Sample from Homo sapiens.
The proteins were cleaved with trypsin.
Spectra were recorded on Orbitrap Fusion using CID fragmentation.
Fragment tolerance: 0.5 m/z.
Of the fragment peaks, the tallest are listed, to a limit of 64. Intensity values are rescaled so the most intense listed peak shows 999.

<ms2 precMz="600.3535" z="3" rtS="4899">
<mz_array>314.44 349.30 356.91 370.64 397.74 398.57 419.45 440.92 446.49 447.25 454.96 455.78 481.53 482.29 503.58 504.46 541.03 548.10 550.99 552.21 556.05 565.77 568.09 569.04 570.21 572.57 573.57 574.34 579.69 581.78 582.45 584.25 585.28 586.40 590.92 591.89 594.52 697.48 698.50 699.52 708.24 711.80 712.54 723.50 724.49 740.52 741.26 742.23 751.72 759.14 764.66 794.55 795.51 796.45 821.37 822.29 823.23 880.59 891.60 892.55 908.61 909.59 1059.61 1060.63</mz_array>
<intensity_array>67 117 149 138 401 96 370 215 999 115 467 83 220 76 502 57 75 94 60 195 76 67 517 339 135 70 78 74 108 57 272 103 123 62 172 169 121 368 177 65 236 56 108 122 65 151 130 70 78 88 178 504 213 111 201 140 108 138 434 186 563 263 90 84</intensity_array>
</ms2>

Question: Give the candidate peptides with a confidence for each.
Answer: [TMT6plex]-RPGSLPAPPPSQLPR - secure, 99%

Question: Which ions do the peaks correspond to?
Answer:
b4++	314.44
y6++	349.30
y7++	397.74
b6++	419.45
y8++	446.49
b7++	454.96
b8++	503.58
b9++	552.21
y5-H2O	582.45
prec-H2O+++	594.52
y6	697.48
y6 isotope	698.50
b12++	708.24
a5	712.54
b5-NH3	723.50
b5-NH3 isotope	724.49
b5	740.52
b13++	764.66
y7	794.55
y7 isotope	795.51
y8	891.60
y8 isotope	892.55
b7	908.61
b7 isotope	909.59
y10	1059.61